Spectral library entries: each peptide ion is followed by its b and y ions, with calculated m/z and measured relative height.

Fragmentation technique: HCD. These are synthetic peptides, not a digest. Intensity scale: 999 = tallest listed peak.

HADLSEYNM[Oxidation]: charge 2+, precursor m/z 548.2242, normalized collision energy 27
166.053 999 y1
209.103 150 b2
280.096 609 y2
324.130 130 b3
327.148 20 b6²⁺
408.680 50 b7²⁺
437.214 300 b4
443.159 150 y3
524.246 260 b5
653.289 989 b6
816.352 649 b7
930.395 500 b8

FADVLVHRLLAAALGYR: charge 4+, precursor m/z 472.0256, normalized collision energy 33
175.119 200 y1
219.113 120 b2
254.648 60 y4²⁺
334.140 210 b3
338.182 90 y2
388.901 10 b10³⁺
395.204 999 y3
412.580 20 b11³⁺
414.247 20 y11³⁺
417.745 20 y8²⁺
433.208 70 b4
469.764 170 b8²⁺
484.965 20 y13³⁺
508.288 460 y4
517.988 10 y14³⁺
526.306 190 b9²⁺
546.292 40 b5
552.338 70 y10²⁺
579.325 220 y5
582.848 160 b10²⁺
618.367 300 b11²⁺
620.867 420 y11²⁺
645.361 20 b6
650.362 130 y6
653.885 160 b12²⁺
670.401 440 y12²⁺
689.404 30 b13²⁺
721.399 130 y7
726.944 380 y13²⁺
776.478 60 y14²⁺
833.991 30 y15²⁺
834.483 80 y8
938.521 10 b8
947.567 50 y9

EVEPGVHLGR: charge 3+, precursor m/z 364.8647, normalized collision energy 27
175.119 40 y1
229.118 30 b2
232.140 120 y2
241.645 190 y4²⁺
291.180 50 y5²⁺
319.690 320 y6²⁺
345.224 210 y3
368.217 999 y7²⁺
432.738 10 y8²⁺
482.283 350 y4
581.352 50 y5
638.373 180 y6
735.426 20 y7

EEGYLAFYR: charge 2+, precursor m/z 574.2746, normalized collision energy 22
175.119 50 y1
259.092 160 b2
316.114 50 b3
335.190 30 y5²⁺
338.182 190 y2
416.721 20 y6²⁺
445.232 20 y7²⁺
479.177 50 b4
485.251 500 y3
556.288 999 y4
592.261 30 b5
663.298 20 b6
669.372 699 y5
832.435 50 y6
889.457 330 y7

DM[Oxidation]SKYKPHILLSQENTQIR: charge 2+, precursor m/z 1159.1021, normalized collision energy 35
175.119 639 y1
263.070 999 b2
288.203 120 y2
350.102 480 b3
416.262 120 y3
478.197 400 b4
517.309 160 y4
631.352 440 y5
641.260 639 b5
726.402 80 y12²⁺
760.395 120 y6
769.355 320 b6
774.928 200 y13²⁺
838.976 160 y14²⁺
888.453 200 y7
920.507 80 y15²⁺
975.485 599 y8
1088.569 400 y9
1116.551 80 b9
1201.654 639 y10
1314.738 240 y11
1548.849 320 y13

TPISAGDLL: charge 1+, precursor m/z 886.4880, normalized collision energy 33
199.108 619 b2
245.186 120 y2
312.192 799 b3
399.224 709 b4
417.234 20 y4
470.261 260 b5
488.271 30 y5
527.282 110 b6
575.304 110 y6
642.309 999 b7
688.388 20 y7
755.393 150 b8
785.440 120 y8

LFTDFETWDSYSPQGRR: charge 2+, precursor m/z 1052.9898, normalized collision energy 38
175.119 619 y1
261.160 569 b2
331.220 30 y2
362.207 110 b3
388.242 70 y3
475.744 999 y8²⁺
477.234 210 b4
533.257 70 y9²⁺
613.353 140 y5
624.303 40 b5
626.297 120 y10²⁺
676.821 300 y11²⁺
700.385 110 y6
741.342 30 y12²⁺
753.345 40 b6
814.876 919 y13²⁺
863.448 70 y7
872.390 90 y14²⁺
922.914 80 y15²⁺
950.480 559 y8
996.448 40 y16²⁺
1065.507 110 y9
1251.587 30 y10
1352.634 40 y11

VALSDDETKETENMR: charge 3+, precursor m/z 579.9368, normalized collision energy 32
171.113 380 b2
175.119 60 y1
284.197 30 b3
306.159 20 y2
390.171 20 y6²⁺
420.202 80 y3
454.219 20 y7²⁺
504.743 60 y8²⁺
549.245 50 y4
569.264 50 y9²⁺
626.777 180 y10²⁺
650.293 160 y5
684.291 220 y11²⁺
727.807 919 y12²⁺
779.335 250 y6
784.349 999 y13²⁺
819.867 589 y14²⁺
907.430 140 y7
1008.478 110 y8
1137.521 40 y9
1252.547 20 y10
1454.606 20 y12

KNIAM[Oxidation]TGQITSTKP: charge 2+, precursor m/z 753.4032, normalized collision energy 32
116.071 461 y1
243.145 384 b2
244.166 922 y2
356.229 615 b3
427.266 461 b4
430.718 384 b8²⁺
432.245 231 y4
487.260 307 b9²⁺
533.293 307 y5
537.784 538 b10²⁺
574.302 307 b5
646.377 77 y6
675.349 307 b6
695.872 231 b13²⁺
732.371 154 b7
831.457 231 y8
860.429 999 b8
932.505 231 y9
973.514 768 b9
1074.561 615 b10
1079.540 231 y10
1150.577 231 y11
1161.593 384 b11
1262.641 615 b12
1263.661 384 y12

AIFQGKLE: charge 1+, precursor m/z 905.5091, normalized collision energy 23
185.128 30 b2
332.197 50 b3
389.239 100 y3
446.261 250 y4
460.255 130 b4
517.277 190 b5
574.320 180 y5
645.372 500 b6
721.388 320 y6
758.456 999 b7